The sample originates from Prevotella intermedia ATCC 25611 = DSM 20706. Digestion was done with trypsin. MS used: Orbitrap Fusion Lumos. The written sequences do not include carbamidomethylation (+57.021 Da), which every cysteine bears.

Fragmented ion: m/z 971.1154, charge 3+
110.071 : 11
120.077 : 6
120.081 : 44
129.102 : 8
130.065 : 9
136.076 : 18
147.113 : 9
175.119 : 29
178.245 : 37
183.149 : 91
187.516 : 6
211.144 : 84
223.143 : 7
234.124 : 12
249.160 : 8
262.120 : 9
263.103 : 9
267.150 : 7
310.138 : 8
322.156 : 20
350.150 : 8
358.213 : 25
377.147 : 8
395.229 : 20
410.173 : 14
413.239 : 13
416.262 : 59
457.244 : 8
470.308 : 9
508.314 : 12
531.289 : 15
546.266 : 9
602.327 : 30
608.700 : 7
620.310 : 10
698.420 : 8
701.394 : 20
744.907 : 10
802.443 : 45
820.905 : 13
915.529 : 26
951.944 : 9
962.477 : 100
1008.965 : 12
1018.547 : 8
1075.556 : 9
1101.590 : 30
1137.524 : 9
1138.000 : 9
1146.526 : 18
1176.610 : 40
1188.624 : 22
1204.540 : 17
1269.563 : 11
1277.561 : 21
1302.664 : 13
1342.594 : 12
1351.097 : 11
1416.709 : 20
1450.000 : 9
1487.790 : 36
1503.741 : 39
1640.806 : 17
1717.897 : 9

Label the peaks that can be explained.
110.071	H immonium
120.081	F immonium
175.119	y1+
183.149	a2+
211.144	b2+
263.103	internal FD
358.213	b3+
410.173	internal FFD
416.262	y3+
531.289	y4+
602.327	y5+
620.310	b5+
701.394	y6+
802.443	y7+
820.905	y15++
915.529	y8+
1101.590	y10+
1137.524	y20-H2O++
1138.000	y20-NH3++
1146.526	y20++
1188.624	y11+
1277.561	y22++
1302.664	y12+
1342.594	y23-NH3++
1351.097	y23++
1416.709	y13+
1503.741	y14+
1640.806	y15+

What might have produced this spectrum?
  PLFFDFENCTHSNNSGEITVADIQR | secure, 99%